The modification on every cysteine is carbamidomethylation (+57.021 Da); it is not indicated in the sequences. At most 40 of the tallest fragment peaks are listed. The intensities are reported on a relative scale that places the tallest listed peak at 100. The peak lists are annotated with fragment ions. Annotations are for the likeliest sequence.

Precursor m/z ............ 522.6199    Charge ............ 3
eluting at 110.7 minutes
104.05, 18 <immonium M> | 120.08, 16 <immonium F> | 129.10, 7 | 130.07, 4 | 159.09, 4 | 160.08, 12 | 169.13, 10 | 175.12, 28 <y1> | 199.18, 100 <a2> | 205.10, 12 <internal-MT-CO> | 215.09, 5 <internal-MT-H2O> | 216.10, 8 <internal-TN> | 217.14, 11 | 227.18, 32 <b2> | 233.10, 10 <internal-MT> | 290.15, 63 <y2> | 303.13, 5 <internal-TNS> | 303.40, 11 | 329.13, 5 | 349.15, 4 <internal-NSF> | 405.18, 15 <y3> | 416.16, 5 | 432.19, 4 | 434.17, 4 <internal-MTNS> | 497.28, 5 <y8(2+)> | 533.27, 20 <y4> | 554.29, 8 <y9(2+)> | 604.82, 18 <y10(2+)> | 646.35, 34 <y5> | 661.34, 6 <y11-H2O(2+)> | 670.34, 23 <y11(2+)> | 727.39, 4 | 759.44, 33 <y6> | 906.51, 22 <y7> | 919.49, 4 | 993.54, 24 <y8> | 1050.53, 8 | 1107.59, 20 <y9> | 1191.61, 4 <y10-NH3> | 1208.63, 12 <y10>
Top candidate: LLMTNSFLLKDDR
Match confidence: 99%
PTMs: none
Precursor error: +6.1 ppm
Intensity explained: 86%
Bonds covered: 11 of 12
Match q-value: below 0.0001
Protein's organism: Drosophila melanogaster
Neutral mass: 1564.838 Da

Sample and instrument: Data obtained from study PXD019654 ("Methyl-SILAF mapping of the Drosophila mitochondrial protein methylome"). Material from Drosophila melanogaster was analysed. The peptides result from digestion with trypsin. MS/MS fragmentation: HCD.